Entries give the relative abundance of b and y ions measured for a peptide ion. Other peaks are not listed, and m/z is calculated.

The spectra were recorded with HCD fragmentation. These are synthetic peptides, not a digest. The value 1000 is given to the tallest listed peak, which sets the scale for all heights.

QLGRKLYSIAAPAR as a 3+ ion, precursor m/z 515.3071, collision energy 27
485.283 1000 = y5+
414.246 385 = y4+
651.886 308 = y12++
343.209 269 = y3+
685.399 269 = y7+
598.367 192 = y6+
175.119 77 = y1+
430.261 77 = b7++
530.319 77 = b9++
708.428 77 = y13++
848.462 77 = y8+
242.150 38 = b2+
348.729 38 = b6++

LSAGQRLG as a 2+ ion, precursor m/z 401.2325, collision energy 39
688.374 1000 = y7+
601.342 770 = y6+
530.305 510 = y5+
329.182 190 = b4+
201.123 180 = b2+
473.283 100 = y4+
345.224 90 = y3+
189.123 50 = y2+
613.342 20 = b6+

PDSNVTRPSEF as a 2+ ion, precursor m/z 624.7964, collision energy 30
736.362 1000 = y6+
1036.506 760 = y9+
1151.533 640 = y10+
213.087 620 = b2+
835.431 560 = y7+
166.086 360 = y1+
300.119 340 = b3+
414.162 330 = b4+
479.214 310 = y4+
949.474 280 = y8+
770.379 260 = b7+
542.257 210 = b10++
635.315 170 = y5+
513.230 160 = b5+
1083.506 130 = b10+

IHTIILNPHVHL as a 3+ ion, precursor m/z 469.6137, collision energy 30
251.150 1000 = b2+
602.341 910 = y5+
301.674 510 = y5++
269.161 440 = y2+
465.282 420 = b4+
578.366 360 = b5+
829.468 300 = y7+
352.198 270 = b3+
132.102 260 = y1+
505.288 240 = y4+
716.384 230 = y6+
942.552 230 = y8+
368.229 220 = y3+
471.780 110 = y8++
691.450 100 = b6+
253.148 80 = y4++
358.696 80 = y6++
578.846 80 = y10++
638.370 80 = b11++

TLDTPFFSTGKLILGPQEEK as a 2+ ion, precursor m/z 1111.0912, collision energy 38
687.331 1000 = y6+
630.309 540 = y5+
800.415 540 = y7+
330.166 520 = b3+
215.139 460 = b2+
913.499 300 = y8+
1026.583 200 = y9+
405.198 160 = y3+
1211.699 150 = y11+
1399.779 140 = y13+
276.155 120 = y2+
147.113 110 = y1+
431.214 110 = b4+
1312.747 110 = y12+
533.257 60 = y4+
1154.678 40 = y10+
1308.683 40 = b12+
1546.848 40 = y14+

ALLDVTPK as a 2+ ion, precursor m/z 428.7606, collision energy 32
244.166 1000 = y2+
672.393 700 = y6+
559.309 400 = y5+
185.128 310 = b2+
345.213 200 = y3+
444.282 180 = y4+
147.113 100 = y1+
785.477 40 = y7+
298.213 20 = b3+
336.700 20 = y6++